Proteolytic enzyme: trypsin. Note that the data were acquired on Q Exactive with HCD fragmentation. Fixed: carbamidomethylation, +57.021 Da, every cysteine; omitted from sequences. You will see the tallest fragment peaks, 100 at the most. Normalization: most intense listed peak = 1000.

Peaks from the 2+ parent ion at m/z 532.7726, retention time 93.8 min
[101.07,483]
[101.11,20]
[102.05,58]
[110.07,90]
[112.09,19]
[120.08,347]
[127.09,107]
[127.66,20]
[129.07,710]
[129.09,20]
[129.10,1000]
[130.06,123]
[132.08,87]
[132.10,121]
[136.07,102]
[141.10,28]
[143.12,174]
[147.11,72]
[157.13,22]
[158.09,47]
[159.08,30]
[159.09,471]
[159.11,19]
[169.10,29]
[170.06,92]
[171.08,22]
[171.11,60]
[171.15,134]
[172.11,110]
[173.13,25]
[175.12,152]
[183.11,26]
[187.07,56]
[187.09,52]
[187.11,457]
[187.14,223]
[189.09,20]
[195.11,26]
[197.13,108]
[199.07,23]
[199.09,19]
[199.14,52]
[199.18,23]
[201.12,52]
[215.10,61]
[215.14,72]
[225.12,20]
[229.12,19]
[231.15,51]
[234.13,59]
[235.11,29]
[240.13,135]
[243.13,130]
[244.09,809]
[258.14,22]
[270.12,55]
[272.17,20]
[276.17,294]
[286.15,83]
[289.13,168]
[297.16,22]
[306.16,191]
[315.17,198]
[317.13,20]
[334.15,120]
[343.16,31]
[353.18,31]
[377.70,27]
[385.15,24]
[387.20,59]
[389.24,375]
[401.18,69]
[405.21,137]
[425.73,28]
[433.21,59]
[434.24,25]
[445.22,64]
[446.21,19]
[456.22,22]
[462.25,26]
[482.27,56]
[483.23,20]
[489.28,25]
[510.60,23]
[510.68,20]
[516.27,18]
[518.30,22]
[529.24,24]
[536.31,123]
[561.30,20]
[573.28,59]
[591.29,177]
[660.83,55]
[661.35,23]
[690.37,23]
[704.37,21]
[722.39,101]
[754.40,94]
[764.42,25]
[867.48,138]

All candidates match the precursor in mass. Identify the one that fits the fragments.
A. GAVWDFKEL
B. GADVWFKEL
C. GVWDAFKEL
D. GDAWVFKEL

(B)

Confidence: 99%
Annotation: 244.09 is b3, 129.07 is b2, 101.07 is a2, 159.09 is immonium W, 389.24 is y3, 120.08 is immonium F, 315.17 is a4, 591.29 is internal WFKE, 405.21 is internal FKE, 243.13 is y2-H2O, 536.31 is y4, 132.10 is y1, 722.39 is y5, 401.18 is internal DVW, 387.20 is internal FKE-H2O, 102.05 is immonium E, 343.16 is b4, 353.18 is y5-NH3²⁺, 462.25 is internal WFK, 529.24 is b5, 518.30 is y4-H2O, 704.37 is y5-H2O, 101.11 is immonium K